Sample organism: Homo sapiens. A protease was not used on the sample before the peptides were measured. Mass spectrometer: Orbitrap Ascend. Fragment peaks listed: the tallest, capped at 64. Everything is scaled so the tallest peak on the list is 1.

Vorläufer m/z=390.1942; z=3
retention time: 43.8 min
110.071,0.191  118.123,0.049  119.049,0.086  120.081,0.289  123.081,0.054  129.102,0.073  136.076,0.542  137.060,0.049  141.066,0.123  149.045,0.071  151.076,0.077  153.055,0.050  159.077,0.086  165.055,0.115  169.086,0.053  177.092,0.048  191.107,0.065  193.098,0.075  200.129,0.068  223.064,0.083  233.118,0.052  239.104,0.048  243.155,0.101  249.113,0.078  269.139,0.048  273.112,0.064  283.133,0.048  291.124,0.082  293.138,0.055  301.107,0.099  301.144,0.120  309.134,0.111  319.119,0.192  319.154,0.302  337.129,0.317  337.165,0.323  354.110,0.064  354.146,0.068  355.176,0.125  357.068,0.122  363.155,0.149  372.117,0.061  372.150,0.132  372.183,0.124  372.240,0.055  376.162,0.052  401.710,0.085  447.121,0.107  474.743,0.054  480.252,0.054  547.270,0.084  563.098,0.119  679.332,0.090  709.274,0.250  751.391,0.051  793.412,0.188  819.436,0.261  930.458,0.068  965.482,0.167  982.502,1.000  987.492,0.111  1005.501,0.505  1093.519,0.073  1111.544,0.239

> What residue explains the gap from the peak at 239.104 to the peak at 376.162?
A gap of 137.058 fits histidine (H), residue mass 137.059.

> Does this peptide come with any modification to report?
No modification to report.

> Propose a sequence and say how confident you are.
GEFRFRHGY
P(correct): 0.99

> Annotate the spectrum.
- 110.071: H immonium
- 120.081: F immonium
- 136.076: Y immonium
- 159.077: a(2)
- 239.104: y(2)
- 376.162: y(3)
- 547.270: y(8)-H2O++
- 679.332: y(5)
- 793.412: b(6)
- 965.482: y(7)-NH3
- 982.502: y(7)
- 987.492: b(8)
- 1111.544: y(8)

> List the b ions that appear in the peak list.
b6 and b8.

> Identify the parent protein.
Serine/threonine-protein kinase RIO1 (RIOK1, Q9BRS2), residues 226 to 234.

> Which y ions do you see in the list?
y2, y3, y5, y7 and y8.